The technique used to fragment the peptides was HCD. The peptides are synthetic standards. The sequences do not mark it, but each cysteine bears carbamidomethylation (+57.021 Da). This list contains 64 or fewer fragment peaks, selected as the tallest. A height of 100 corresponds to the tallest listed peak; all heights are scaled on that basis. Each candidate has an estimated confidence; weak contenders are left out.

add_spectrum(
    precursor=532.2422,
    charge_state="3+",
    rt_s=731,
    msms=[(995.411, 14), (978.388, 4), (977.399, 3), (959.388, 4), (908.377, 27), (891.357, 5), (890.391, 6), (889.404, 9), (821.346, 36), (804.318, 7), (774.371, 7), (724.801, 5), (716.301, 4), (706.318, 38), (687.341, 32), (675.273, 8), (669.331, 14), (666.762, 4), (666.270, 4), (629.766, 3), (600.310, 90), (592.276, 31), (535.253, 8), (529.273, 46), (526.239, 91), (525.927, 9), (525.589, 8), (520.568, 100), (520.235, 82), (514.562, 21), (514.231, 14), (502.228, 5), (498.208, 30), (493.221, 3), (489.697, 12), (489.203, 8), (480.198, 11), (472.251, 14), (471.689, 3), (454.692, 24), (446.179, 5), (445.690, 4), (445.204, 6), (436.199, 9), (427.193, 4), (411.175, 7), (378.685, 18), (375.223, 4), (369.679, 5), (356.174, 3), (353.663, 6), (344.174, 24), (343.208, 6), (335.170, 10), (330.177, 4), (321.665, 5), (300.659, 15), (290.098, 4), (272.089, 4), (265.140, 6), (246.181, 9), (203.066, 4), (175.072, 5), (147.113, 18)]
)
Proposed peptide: RSVEGASSDNGCEVK, 0.99
PTMs: only the fixed ones
Chemical formula: C61H103N21O27S
Theoretical neutral mass: 1593.7053 Da
Mass error: -0.3 ppm
Precursor neutral mass: 1593.705 Da
Fragment annotation: y1 147.11, int. SS 175.07, int. SD 203.07, y2 246.18, b5²⁺ 265.14, int. SSD-H2O 272.09, int. SSD 290.10, b6²⁺ 300.66, b7-H2O²⁺ 335.17, b3 343.21, b7²⁺ 344.17, y6²⁺ 353.66, y3 375.22, b8-H2O²⁺ 378.69, y7²⁺ 411.18, b9-H2O²⁺ 436.20, b9²⁺ 445.20, y8-H2O²⁺ 445.69, y8-NH3²⁺ 446.18, y8²⁺ 454.69, b4 472.25, y9-H2O²⁺ 489.20, y9-NH3²⁺ 489.70, b10-H2O²⁺ 493.22, y9²⁺ 498.21, b10²⁺ 502.23, prec-H2O³⁺ 526.24, b5 529.27, y4 535.25, y5 592.28, b6 600.31, b13-H2O²⁺ 666.27, b13-NH3²⁺ 666.76, b7-H2O 669.33, b13²⁺ 675.27, b7 687.34, y6 706.32, b14²⁺ 724.80, b8 774.37, y7-NH3 804.32, y7 821.35, b9 889.40, y8-NH3 891.36, y8 908.38, y9-H2O 977.40, y9-NH3 978.39, y9 995.41